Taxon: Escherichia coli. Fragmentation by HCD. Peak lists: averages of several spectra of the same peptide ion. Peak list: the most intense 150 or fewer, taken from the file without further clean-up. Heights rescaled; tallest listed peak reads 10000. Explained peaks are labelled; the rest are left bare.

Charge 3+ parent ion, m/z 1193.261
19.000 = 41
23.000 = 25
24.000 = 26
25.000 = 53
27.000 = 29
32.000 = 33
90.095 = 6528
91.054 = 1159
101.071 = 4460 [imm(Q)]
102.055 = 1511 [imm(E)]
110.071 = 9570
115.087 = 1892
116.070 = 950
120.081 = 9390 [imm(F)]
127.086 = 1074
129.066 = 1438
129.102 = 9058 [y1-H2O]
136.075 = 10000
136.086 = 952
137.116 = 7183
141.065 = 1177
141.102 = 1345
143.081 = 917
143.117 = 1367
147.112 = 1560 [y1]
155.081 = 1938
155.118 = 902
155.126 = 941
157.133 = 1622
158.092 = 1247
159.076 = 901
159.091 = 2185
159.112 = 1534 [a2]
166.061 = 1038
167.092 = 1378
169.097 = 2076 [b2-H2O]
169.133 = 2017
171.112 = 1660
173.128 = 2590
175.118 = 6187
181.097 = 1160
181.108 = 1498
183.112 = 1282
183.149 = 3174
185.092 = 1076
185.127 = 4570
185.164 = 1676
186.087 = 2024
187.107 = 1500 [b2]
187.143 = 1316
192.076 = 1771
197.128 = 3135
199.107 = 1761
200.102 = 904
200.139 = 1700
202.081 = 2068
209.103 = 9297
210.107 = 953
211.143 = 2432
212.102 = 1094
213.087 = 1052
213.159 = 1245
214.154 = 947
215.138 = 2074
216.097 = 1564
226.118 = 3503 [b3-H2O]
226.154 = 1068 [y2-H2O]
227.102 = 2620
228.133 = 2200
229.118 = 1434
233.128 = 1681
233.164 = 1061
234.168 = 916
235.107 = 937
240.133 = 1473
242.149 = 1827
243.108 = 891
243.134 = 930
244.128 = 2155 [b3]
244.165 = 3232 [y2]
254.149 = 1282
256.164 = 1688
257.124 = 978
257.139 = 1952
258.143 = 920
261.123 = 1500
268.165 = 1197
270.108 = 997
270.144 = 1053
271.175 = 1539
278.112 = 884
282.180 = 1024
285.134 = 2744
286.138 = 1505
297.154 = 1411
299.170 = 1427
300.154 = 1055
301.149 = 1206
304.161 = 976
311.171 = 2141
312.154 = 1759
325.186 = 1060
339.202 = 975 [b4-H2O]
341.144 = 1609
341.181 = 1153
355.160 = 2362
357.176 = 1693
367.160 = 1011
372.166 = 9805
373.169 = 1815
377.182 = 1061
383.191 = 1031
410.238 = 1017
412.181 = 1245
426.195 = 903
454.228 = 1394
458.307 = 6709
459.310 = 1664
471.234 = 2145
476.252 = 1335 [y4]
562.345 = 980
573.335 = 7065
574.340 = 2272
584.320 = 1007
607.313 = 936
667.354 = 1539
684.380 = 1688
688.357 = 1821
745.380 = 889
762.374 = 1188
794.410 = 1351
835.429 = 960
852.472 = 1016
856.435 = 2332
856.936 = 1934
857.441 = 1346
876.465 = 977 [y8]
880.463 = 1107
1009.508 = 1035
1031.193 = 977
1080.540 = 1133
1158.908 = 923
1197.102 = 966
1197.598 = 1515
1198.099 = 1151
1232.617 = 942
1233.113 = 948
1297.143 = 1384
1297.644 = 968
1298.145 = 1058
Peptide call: SVGLKTQFMGPEGVGNASLSNIAGDAAEGMLVTMPK
Conf.: toss-up